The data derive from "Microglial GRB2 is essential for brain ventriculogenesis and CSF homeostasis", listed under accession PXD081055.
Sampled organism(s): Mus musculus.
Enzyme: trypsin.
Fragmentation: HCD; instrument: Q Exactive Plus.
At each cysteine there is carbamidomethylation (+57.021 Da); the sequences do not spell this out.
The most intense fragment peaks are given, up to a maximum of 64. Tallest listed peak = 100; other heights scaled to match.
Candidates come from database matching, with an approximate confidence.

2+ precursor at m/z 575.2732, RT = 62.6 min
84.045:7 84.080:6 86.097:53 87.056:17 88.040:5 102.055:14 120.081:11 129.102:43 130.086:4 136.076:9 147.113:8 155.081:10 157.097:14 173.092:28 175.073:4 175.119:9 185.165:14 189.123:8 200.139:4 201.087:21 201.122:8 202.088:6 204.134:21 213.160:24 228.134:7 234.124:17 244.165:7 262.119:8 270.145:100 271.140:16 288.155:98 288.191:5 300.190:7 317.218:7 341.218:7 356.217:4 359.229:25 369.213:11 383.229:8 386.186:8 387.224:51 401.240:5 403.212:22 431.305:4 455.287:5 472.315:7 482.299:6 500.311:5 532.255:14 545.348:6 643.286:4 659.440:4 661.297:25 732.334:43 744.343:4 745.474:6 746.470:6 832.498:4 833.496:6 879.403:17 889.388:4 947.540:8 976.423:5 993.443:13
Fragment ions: y1 = 175.119; y3 = 403.212; y4 = 532.255; y5 = 661.297; y6 = 732.334; y7 = 879.403; y8 = 993.443; b2 = 157.097; b3 = 271.140; y3-NH3 = 386.186; y5-H2O = 643.286; y8-NH3 = 976.423; a2 = 129.102; immonium E-H2O = 84.045; immonium N = 87.056; immonium E = 102.055; immonium F = 120.081
Sequence: GVNFAEEPMR
Probability correct: 0.99
Chemical formula: C49H76N14O16S
Theoretical neutral mass: 1148.5284 Da
Share of listed intensity explained: 29%
Protein: cAMP-dependent protein kinase type II-beta regulatory subunit (Prkar2b, P31324)